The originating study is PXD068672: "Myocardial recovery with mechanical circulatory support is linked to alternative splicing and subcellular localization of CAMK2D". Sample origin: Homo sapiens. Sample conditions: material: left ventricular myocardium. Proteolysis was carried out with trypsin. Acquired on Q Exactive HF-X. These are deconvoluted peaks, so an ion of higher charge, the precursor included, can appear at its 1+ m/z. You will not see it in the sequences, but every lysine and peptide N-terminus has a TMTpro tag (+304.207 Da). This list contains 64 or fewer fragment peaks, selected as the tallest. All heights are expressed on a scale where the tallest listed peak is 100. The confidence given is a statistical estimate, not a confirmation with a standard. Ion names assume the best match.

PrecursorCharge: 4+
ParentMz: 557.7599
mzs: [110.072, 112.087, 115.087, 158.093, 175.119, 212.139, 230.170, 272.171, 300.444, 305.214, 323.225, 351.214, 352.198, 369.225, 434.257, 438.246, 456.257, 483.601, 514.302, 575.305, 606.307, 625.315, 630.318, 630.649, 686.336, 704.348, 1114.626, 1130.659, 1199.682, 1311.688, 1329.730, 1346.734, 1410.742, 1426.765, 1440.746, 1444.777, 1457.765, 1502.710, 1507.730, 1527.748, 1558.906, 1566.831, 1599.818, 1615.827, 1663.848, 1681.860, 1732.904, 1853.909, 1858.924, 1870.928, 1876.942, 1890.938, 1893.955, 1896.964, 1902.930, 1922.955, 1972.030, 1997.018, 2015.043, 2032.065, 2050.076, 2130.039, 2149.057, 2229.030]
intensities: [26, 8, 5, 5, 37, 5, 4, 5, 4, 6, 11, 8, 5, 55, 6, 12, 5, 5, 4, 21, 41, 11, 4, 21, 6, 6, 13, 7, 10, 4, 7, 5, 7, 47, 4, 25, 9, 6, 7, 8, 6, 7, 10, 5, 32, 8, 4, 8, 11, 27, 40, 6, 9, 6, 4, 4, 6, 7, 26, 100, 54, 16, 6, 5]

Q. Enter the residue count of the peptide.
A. It contains 15 residues.

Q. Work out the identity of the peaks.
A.
  175.119 y1 +R
  272.171 y2 +P
  369.225 y3 +P
  434.257 b1 +E
  606.307 b3 +GD
  1130.659 b7
  158.093 y1-NH3
  351.214 y3-H2O
  352.198 y3-NH3
  438.246 y4-H3PO4
  575.305 y5-H3PO4
  704.348 y6-H3PO4
  1199.682 b8-H3PO4
  1457.765 b10-H3PO4
  110.072 imm. H
  112.087 imm. R-NH3
  305.214 whole tag

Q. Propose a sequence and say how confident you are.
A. {"EGDVLRRS(ph)EEHS(ph)PPR": "almost certain"}

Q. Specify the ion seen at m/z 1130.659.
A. The ion observed at m/z 1130.659 is b7. It represents the first 7 residues (EGDVLRR), charge 1+.

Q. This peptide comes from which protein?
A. RNA-binding protein 12B (RBM12B, Q8IXT5), residues 243 to 257.

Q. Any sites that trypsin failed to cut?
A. The count is 2, after R6 and R7.

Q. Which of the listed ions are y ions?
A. y1, y2 and y3.